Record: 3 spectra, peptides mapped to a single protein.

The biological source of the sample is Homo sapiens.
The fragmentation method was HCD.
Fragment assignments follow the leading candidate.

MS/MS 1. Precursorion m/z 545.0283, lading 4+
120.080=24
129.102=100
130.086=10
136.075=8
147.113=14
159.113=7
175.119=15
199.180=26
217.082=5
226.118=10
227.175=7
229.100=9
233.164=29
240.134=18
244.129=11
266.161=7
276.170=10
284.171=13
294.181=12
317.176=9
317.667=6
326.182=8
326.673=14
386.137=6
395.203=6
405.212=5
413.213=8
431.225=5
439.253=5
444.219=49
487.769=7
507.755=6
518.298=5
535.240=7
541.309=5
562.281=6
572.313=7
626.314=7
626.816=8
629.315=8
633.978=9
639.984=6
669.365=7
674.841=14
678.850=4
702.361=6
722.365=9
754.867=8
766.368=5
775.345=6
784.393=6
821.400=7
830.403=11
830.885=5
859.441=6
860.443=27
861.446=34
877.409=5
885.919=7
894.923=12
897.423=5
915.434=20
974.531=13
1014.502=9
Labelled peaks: 120.08 is imm. F | 129.10 is y1-H2O | 130.09 is y1-NH3 | 147.11 is y1 | 233.16 is a2 | 266.16 is y2-H2O | 284.17 is y2 | 326.18 is y5-H2O^2+ | 326.67 is y5-NH3^2+ | 395.20 is y3-H2O | 405.21 is int FKE | 413.21 is y3 | 507.76 is y8^2+ | 518.30 is b4 | 541.31 is y4 | 629.32 is y10^2+ | 669.37 is y5 | 678.85 is y11^2+ | 722.37 is y12^2+ | 754.87 is b13^2+ | 784.39 is y6 | 821.40 is b7 | 830.40 is y14^2+ | 885.92 is y15-H2O^2+ | 894.92 is y15^2+ | 897.42 is y7-H2O | 915.43 is y7 | 1014.50 is y8
Suggested sequence: LFKESESVDKVMDQKEHK (99%)

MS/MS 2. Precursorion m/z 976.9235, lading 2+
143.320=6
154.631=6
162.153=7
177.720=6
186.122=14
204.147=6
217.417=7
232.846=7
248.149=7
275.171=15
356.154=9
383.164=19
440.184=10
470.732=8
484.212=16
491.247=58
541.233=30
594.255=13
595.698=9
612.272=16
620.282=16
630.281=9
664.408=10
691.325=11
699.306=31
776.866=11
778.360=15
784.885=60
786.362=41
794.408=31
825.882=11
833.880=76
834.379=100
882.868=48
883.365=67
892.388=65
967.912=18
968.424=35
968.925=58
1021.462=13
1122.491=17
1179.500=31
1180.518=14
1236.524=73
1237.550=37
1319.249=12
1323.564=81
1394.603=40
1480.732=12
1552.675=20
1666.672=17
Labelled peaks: 275.17 is y3 | 383.16 is b6-H2O | 440.18 is b7-H2O | 491.25 is y5 | 541.23 is b8-H2O | 612.27 is b9-H2O | 620.28 is y6 | 630.28 is b9 | 691.33 is y7 | 699.31 is b10-H2O | 778.36 is y8 | 892.39 is y10 | 967.91 is precursor-H2O^2+ | 968.42 is precursor-NH3^2+ | 968.93 is precursor-NH3^2+ 13C | 1021.46 is y11 | 1122.49 is y12 | 1179.50 is y13 | 1236.52 is y14 | 1323.56 is y15 | 1394.60 is y16 | 1552.68 is y18
Suggested sequence: GAGTGGGTASGGTEGGSAESEGAK (99%)

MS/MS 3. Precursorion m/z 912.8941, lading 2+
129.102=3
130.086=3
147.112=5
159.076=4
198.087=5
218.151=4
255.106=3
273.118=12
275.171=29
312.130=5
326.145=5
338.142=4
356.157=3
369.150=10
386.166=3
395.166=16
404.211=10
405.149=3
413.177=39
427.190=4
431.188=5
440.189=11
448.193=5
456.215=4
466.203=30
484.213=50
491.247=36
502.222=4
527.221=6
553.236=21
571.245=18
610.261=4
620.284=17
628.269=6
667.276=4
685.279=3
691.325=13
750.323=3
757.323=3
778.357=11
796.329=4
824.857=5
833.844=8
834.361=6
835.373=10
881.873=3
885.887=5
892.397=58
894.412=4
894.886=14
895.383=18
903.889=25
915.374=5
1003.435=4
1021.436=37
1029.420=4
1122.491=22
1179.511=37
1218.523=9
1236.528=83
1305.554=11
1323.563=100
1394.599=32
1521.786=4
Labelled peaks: 129.10 is y1-H2O | 130.09 is y1-NH3 | 147.11 is y1 | 159.08 is b2 | 198.09 is b3-H2O | 218.15 is y2 | 255.11 is b4-H2O | 273.12 is b4 | 275.17 is y3 | 312.13 is b5-H2O | 404.21 is y4 | 413.18 is b6-H2O | 431.19 is b6 | 484.21 is b7-H2O | 491.25 is y5 | 502.22 is b7 | 553.24 is y12-NH3^2+ | 571.25 is b8-H2O | 610.26 is y14-NH3^2+ | 620.28 is y6 | 628.27 is b9-H2O | 685.28 is b10-H2O | 691.33 is y7 | 778.36 is y8 | 824.86 is y20-H2O^2+ | 835.37 is y9 | 892.40 is y10 | 903.89 is precursor-H2O^2+ | 915.37 is b12-H2O | 1003.44 is y11-H2O | 1021.44 is y11 | 1029.42 is b14-H2O | 1122.49 is y12 | 1179.51 is y13 | 1218.52 is y14-H2O | 1236.53 is y14 | 1305.55 is y15-H2O | 1323.56 is y15 | 1394.60 is y16
Suggested sequence: GTGGGTASGGTEGGSAESEGAK (99%)

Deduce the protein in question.
Heterogeneous nuclear ribonucleoprotein D0 (HNRNPD, Q14103).

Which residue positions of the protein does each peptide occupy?
GAGTGGGTASGGTEGGSAESEGAK (44-67), GTGGGTASGGTEGGSAESEGAK (46-67), LFKESESVDKVMDQKEHK (144-161).

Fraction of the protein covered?
The protein has 355 residues and they cover 42 of them (12%).